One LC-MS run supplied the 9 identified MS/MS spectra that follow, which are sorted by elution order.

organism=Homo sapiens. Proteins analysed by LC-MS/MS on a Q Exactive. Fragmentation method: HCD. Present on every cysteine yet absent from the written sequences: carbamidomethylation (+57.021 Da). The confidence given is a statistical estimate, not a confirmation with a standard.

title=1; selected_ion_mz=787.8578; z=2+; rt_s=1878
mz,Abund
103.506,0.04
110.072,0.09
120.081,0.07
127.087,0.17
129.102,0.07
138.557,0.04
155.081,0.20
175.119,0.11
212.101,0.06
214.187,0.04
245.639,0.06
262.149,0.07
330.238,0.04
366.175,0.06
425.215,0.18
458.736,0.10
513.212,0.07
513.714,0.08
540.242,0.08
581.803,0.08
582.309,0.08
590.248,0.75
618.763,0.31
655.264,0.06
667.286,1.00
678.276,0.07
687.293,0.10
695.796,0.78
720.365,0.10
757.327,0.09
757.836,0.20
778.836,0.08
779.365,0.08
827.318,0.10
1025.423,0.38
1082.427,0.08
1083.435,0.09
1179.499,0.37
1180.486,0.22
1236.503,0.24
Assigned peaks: {"y1": 175.119, "y2": 262.149, "y3": 425.215, "y4": 540.242, "y5": 655.264, "y7": 827.318, "y9": 1025.423, "y9++": 513.212, "y10": 1082.427, "y11": 1179.499, "y11++": 590.248, "y12": 1236.503, "y12++": 618.763, "y13++": 667.286, "y14++": 695.796, "int. GP-CO": 127.087, "int. GP": 155.081, "int. GPG": 212.101, "y9++ iso1": 513.714, "y10 iso1": 1083.435}
Proposed sequence: ALGPGPGPTGDDDYSR
P(correct): 99%
Cleavages seen: 12 of 15
Source protein: Probable thioesterase PNKD (PNKD, Q8N490)
Residues: 353-368

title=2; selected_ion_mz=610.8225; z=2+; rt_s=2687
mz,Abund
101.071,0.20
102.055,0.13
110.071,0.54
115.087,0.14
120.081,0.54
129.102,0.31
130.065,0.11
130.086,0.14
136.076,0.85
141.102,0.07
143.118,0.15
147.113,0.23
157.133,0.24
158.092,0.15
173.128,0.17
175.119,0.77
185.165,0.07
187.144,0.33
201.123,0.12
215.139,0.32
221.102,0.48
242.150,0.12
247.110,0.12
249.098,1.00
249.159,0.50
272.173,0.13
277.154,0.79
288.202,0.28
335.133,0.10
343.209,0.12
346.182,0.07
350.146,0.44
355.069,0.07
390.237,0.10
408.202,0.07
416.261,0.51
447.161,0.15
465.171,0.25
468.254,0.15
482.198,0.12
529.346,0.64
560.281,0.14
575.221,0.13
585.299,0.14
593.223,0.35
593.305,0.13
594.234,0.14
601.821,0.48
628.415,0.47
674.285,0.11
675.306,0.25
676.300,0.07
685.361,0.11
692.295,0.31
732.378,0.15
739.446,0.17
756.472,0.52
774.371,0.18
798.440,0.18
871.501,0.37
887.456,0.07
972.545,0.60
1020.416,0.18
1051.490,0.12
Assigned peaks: {"y1": 175.119, "y2": 288.202, "y3": 416.261, "y4": 529.346, "y5": 628.415, "y6": 756.472, "y7": 871.501, "y8": 972.545, "b2": 249.098, "b3": 350.146, "b4": 465.171, "b6": 692.295, "y1-NH3": 158.092, "y6-NH3": 739.446, "b4-H2O": 447.161, "b5-H2O": 575.221, "b6-H2O": 674.285, "a2": 221.102, "parent-H2O++": 601.821, "int. IQ": 242.150, "int. HTDQ": 482.198, "Imm-Q": 101.071, "Imm-H": 110.071}
Proposed sequence: [Gln->pyro-Glu]-QHTDQVIQLR
P(correct): 99%
Cleavages seen: 8 of 9
Probable second peptide in the scan: GNYLVDVDGNR (2+, m/z 611.30): b3 335.133, y3 346.182, y5 560.281, y6 675.306, y7 774.371, y8 887.456

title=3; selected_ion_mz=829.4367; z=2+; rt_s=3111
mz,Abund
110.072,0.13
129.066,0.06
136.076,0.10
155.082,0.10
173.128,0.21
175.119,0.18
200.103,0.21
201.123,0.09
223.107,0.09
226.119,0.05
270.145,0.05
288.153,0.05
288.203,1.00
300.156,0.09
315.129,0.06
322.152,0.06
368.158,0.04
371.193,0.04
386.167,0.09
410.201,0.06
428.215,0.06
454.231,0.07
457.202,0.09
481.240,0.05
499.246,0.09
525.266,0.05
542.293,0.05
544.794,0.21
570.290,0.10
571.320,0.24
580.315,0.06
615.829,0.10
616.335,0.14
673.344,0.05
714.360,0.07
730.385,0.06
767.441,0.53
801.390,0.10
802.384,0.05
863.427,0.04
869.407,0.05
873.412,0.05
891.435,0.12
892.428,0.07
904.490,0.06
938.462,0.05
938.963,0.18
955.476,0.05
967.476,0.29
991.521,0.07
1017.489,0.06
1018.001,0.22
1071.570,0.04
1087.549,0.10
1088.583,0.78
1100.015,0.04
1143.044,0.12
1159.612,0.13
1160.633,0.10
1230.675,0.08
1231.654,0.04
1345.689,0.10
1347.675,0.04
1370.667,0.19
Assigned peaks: {"y1": 175.119, "y2": 288.203, "y5": 571.320, "y7": 767.441, "y8": 904.490, "y9": 991.521, "y10": 1088.583, "y10++": 544.794, "y11": 1159.612, "y11++": 580.315, "y12": 1230.675, "y12++": 615.829, "y13": 1345.689, "y13++": 673.344, "b2": 129.066, "b3": 200.103, "b5": 428.215, "b6": 499.246, "b7": 570.290, "b10": 891.435, "b12": 1087.549, "b15": 1370.667, "y10-NH3": 1071.570, "b5-H2O": 410.201, "b6-H2O": 481.240, "b10-H2O": 873.412, "a7": 542.293, "int. ALD": 300.156, "int. PSH": 322.152, "int. AALD": 371.193, "Imm-H": 110.072, "y12++ iso1": 616.335}
Proposed sequence: GAALDAAPSHPVPADLR
P(correct): 99%
Cleavages seen: 12 of 16
Source protein: Long-chain fatty acid transport protein 5 (SLC27A5, Q9Y2P5)
Residues: 265-281

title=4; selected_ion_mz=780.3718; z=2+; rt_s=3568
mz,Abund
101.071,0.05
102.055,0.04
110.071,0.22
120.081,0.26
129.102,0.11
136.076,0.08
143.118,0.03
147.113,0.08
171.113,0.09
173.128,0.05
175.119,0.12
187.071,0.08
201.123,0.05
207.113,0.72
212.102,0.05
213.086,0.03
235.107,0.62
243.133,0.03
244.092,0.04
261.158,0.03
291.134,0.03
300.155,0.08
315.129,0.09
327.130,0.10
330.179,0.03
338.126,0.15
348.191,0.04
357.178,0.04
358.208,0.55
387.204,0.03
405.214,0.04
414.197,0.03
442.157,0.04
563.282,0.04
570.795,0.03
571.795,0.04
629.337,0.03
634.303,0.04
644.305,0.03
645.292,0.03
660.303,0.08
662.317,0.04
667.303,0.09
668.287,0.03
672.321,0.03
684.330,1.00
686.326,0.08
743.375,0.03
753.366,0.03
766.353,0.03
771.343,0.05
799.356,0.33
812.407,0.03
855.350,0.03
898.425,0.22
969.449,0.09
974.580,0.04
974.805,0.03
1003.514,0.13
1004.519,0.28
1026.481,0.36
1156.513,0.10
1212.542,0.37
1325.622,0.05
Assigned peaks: {"y1": 147.113, "y2": 261.158, "y3": 358.208, "y6": 684.330, "y7": 799.356, "y8": 898.425, "y9": 969.449, "y10": 1026.481, "y12": 1212.542, "y13": 1325.622, "b2": 235.107, "b3": 348.191, "b4": 405.214, "b7": 662.317, "y1-H2O": 129.102, "y6-NH3": 667.303, "b3-H2O": 330.179, "b4-H2O": 387.204, "b7-H2O": 644.305, "b8-H2O": 743.375, "a2": 207.113, "int. LG-CO": 143.118, "int. LG": 171.113, "int. GE": 187.071, "int. PN": 212.102, "int. DP": 213.086, "int. GEG": 244.092, "int. LGE": 300.155, "int. GEGA": 315.129, "int. DPN": 327.130, "int. LGEG": 357.178, "int. DPND": 442.157, "Imm-E": 102.055, "Imm-F": 120.081}
Proposed sequence: SFLGEGAVDPNDPNK
P(correct): 99%
Cleavages seen: 11 of 14
Source protein: Ras GTPase-activating-like protein IQGAP2 (IQGAP2, Q13576)
Residues: 1252-1266

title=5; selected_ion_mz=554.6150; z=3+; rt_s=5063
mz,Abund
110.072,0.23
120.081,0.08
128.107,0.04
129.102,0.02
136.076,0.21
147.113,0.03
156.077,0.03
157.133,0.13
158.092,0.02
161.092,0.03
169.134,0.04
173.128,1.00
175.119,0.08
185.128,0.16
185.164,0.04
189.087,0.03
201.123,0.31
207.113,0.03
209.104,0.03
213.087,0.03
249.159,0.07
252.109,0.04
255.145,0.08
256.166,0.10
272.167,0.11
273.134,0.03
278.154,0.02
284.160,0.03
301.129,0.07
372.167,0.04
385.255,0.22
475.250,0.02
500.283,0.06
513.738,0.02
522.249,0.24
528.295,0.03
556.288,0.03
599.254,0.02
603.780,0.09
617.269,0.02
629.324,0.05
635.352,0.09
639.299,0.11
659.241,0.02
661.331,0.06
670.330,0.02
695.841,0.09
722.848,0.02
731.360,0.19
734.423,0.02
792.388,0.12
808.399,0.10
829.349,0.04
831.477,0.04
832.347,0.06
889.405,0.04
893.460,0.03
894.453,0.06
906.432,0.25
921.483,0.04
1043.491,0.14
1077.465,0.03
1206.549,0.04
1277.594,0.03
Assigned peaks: {"y1": 175.119, "y3": 385.255, "y4": 500.283, "y5": 629.324, "y6": 792.388, "y7": 906.432, "y8": 1043.491, "y8++": 522.249, "y9": 1206.549, "y9++": 603.780, "y12++": 731.360, "b2": 201.123, "b11++": 639.299, "b12++": 695.841, "y1-NH3": 158.092, "y2-NH3": 255.145, "y7-NH3": 889.405, "y8-NH3++": 513.738, "y12-NH3++": 722.848, "a2": 173.128, "int. LA-CO": 157.133, "int. LA": 185.128, "int. HN": 252.109, "int. ALA": 256.166, "int. YH-CO": 273.134, "int. YH": 301.129, "int. AYH": 372.167, "Imm-H": 110.072, "Imm-Y": 136.076}
Proposed sequence: SLALAYHNYEDLPR
P(correct): 99%
Cleavages seen: 10 of 13
Source protein: Bile acid-CoA:amino acid N-acyltransferase (BAAT, Q14032)
Residues: 188-201

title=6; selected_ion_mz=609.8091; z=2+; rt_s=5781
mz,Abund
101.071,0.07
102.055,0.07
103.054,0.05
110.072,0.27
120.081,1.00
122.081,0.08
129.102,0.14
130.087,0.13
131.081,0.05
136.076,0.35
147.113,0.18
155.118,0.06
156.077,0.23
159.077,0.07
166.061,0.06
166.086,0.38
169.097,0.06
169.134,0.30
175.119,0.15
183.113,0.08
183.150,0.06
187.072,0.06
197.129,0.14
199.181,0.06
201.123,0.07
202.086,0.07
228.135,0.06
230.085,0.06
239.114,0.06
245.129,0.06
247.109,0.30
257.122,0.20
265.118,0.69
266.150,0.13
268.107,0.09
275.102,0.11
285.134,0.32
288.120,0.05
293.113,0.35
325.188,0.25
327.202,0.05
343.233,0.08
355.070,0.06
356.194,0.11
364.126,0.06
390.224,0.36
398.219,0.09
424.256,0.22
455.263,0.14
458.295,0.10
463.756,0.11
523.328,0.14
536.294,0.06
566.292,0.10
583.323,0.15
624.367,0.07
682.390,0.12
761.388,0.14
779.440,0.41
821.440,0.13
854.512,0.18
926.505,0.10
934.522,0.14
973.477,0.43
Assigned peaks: {"y1": 156.077, "y2": 257.122, "y3": 356.194, "y4": 455.263, "y5": 583.323, "y6": 682.390, "y7": 779.440, "y7++": 390.224, "y8": 926.505, "y8++": 463.756, "b2": 293.113, "y2-H2O": 239.114, "y5-NH3": 566.292, "y9-H2O++": 536.294, "b2-H2O": 275.102, "a1": 102.055, "a2": 265.118, "int. PV-CO": 169.134, "int. VT-H2O": 183.113, "int. PV": 197.129, "int. VT": 201.123, "int. VQ": 228.135, "int. FP": 245.129, "int. PVQ": 325.188, "int. VQV": 327.202, "int. PVQV": 424.256, "int. PVQVVT": 624.367, "Imm-Q": 101.071, "Imm-H": 110.072, "Imm-F": 120.081, "Imm-Y": 136.076}
Proposed sequence: EYFPVQVVTH
P(correct): 99%
Cleavages seen: 8 of 9
Source protein: Thimet oligopeptidase (THOP1, P52888)
Residues: 358-367

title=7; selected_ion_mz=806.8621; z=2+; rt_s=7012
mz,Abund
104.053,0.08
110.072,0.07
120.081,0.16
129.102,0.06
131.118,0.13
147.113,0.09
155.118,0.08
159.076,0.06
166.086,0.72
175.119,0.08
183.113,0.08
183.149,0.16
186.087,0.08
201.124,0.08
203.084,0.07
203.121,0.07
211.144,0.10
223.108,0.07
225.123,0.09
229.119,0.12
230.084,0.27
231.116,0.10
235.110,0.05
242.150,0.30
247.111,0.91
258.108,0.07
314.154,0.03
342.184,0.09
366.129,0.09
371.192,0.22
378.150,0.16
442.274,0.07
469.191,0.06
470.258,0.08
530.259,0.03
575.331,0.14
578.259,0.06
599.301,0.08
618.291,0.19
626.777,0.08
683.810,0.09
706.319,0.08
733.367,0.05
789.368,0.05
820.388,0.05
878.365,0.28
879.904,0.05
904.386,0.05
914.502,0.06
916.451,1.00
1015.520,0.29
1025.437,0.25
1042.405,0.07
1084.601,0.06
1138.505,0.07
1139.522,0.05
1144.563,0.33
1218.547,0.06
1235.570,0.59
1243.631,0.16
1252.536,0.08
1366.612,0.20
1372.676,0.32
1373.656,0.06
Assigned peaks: {"y1": 147.113, "y5": 578.259, "y6": 706.319, "y8": 878.365, "y9": 1025.437, "y11": 1235.570, "y11++": 618.291, "y12": 1366.612, "y12++": 683.810, "b2": 247.111, "b3": 378.150, "y1-H2O": 129.102, "y2-NH3": 201.124, "y11-NH3": 1218.547, "b2-CH4SO": 183.113, "b3-CH4SO": 314.154, "int. MPL": 342.184, "int. PLFGD": 530.259, "Imm-M": 104.053, "Imm-F": 120.081}
Proposed sequence: VM[Oxidation]MPLFGDQMDNAK
P(correct): 99%
Cleavages seen: 7 of 13

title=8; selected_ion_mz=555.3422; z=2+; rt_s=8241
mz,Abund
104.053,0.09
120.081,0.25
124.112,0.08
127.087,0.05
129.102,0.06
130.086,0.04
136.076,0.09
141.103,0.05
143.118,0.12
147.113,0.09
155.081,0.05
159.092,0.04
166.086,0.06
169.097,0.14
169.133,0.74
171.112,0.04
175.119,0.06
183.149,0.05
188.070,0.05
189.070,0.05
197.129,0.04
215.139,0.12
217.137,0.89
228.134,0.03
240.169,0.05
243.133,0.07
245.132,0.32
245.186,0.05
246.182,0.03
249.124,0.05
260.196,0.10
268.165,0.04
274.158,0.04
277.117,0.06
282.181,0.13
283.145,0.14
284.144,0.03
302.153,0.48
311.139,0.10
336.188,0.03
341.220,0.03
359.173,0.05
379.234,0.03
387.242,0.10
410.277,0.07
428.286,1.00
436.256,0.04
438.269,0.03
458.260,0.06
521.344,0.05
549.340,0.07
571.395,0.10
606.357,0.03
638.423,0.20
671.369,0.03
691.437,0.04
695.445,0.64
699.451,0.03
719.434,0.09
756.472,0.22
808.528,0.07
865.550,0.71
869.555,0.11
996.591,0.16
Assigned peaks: {"y1": 147.113, "y2": 260.196, "y4": 428.286, "y6": 638.423, "y7": 695.445, "y8": 808.528, "y9": 865.550, "y10": 996.591, "b2": 245.132, "b3": 302.153, "y1-H2O": 129.102, "y1-NH3": 130.086, "y4-H2O": 410.277, "b3-H2O": 284.144, "a2": 217.137, "a3": 274.158, "int. GP-CO": 127.087, "int. PA-CO": 141.103, "int. GI-CO": 143.118, "int. GP": 155.081, "int. PA": 169.097, "int. GI": 171.112, "int. MG": 189.070, "int. GIG": 228.134, "int. IGP": 268.165, "int. IPA": 282.181, "int. MGIG": 359.173, "int. PIPA": 379.234, "Imm-M": 104.053}
Proposed sequence: IMGIGPIPAIK
P(correct): 99%
Cleavages seen: 8 of 10
Source protein: Acetyl-CoA acetyltransferase, cytosolic (ACAT2, Q9BWD1)
Residues: 292-302

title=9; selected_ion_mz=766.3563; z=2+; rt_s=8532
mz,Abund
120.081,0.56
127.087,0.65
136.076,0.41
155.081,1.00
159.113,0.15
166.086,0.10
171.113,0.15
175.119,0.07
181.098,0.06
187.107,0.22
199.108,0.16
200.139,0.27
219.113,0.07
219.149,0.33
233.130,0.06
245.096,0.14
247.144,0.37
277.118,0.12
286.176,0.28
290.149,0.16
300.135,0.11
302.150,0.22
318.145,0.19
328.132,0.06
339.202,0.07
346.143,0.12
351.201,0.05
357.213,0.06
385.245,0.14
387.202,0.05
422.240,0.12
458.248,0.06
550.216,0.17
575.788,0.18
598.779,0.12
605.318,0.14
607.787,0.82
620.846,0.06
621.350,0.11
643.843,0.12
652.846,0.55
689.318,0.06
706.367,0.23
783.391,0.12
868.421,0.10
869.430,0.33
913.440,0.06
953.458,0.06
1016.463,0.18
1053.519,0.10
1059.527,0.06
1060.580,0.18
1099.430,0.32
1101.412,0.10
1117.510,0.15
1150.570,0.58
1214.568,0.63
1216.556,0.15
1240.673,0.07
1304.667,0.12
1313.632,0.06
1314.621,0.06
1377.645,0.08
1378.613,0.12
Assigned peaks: {"y2": 302.150, "y3": 458.248, "y4": 605.318, "y5": 706.367, "y6": 869.430, "y7": 1016.463, "y8": 1117.510, "y9": 1214.568, "y9++": 607.787, "y10": 1377.645, "y10++": 689.318, "b2": 155.081, "b3": 318.145, "y8-CH4SO": 1053.519, "y9-CH4SO": 1150.570, "y9-CH4SO++": 575.788, "y9-H2O++": 598.779, "y10-CH4SO": 1313.632, "b3-H2O": 300.135, "a2": 127.087, "a3": 290.149, "int. PT-CO": 171.113, "int. PT-H2O": 181.098, "int. PT": 199.108, "int. PTM[Oxidation]-H2O": 328.132, "int. PTM[Oxidation]": 346.143, "Imm-F": 120.081, "Imm-Y": 136.076}
Proposed sequence: GPYPTM[Oxidation]YTFRPW
P(correct): 99%
Cleavages seen: 9 of 11
Source protein: Methylmalonyl-CoA mutase, mitochondrial (MMUT, P22033)
Residues: 94-105